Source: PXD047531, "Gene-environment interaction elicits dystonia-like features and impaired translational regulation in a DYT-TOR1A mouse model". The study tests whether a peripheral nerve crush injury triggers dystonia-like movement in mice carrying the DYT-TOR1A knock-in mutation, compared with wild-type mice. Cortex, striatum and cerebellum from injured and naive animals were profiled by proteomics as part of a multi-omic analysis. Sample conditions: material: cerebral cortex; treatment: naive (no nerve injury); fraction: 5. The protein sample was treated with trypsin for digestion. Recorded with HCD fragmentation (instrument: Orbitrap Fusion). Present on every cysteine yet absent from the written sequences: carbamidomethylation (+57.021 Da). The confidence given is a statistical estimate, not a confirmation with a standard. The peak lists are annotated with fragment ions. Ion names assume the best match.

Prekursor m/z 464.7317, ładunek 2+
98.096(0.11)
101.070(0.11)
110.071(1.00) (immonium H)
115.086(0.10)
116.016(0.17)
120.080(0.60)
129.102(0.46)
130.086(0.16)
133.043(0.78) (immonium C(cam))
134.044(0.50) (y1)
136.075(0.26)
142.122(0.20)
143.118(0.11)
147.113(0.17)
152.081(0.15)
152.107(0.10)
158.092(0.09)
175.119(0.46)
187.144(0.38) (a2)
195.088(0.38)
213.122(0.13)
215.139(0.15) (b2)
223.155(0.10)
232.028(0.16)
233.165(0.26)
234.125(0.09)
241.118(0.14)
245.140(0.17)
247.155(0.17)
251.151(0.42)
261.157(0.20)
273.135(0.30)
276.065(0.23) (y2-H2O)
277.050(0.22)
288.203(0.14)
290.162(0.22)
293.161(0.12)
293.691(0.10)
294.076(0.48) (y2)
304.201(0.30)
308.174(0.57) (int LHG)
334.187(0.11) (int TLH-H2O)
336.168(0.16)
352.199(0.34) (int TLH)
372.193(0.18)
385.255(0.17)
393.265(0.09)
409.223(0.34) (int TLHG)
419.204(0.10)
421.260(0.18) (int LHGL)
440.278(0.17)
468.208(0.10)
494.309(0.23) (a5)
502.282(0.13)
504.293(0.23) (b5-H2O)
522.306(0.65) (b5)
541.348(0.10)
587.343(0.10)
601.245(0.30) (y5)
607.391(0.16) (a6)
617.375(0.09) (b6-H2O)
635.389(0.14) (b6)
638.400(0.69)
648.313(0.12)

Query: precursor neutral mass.
927.449 Da [(m/z − 1.00728) × 2].

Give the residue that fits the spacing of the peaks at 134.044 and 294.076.
Peak-to-peak difference 160.032; matches cysteine (C) with carbamidomethylation, residue mass 160.031.

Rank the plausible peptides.
1. LTLHGLCD | 98%

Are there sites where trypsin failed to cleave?
It has none.

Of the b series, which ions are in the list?
b2, b5 and b6.